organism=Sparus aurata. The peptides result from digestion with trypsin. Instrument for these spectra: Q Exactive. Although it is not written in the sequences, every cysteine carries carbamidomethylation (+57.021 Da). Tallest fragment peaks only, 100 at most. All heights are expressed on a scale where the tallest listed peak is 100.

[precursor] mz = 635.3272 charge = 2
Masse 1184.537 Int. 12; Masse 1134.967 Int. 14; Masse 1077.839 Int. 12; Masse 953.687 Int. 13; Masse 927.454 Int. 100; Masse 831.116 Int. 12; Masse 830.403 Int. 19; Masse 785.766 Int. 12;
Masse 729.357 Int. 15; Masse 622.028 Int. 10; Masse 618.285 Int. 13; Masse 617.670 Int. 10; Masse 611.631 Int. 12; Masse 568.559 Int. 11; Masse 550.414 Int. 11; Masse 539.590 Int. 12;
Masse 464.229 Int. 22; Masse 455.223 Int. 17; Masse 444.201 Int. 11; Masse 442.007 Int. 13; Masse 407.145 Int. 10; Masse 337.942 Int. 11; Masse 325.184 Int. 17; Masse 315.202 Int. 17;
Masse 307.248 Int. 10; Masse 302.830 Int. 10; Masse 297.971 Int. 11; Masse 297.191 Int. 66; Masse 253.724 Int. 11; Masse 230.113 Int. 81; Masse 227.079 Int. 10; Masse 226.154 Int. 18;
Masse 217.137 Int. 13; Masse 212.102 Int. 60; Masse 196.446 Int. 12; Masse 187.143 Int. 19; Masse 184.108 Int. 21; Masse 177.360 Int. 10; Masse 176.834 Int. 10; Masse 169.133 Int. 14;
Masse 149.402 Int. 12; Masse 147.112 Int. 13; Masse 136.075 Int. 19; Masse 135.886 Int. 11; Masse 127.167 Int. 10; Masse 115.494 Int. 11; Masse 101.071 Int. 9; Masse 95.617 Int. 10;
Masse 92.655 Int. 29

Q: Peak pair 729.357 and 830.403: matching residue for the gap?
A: The separation is 101.046, consistent with threonine (T) at residue mass 101.048.

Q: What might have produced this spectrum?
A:
1) AGTLPTQQYYK, firm, 99%

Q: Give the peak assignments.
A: a2 (101.071) | imm. Y (136.075) | y1 (147.112) | b3-H2O (212.102) | b3 (230.113) | b4-H2O (325.184) | y7-H2O^2 (455.223) | y7^2 (464.229) | PTQQY internal (618.285) | y5 (729.357) | y6 (830.403) | y7 (927.454)

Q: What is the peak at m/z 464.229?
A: m/z 464.229 represents y7^2, namely the last 7 residues (PTQQYYK), charge 2+.

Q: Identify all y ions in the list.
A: y1, y5, y6 and y7.

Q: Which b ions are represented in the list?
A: b3.

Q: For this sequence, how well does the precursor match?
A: -0.2 ppm, based on a calculated m/z of 635.3273.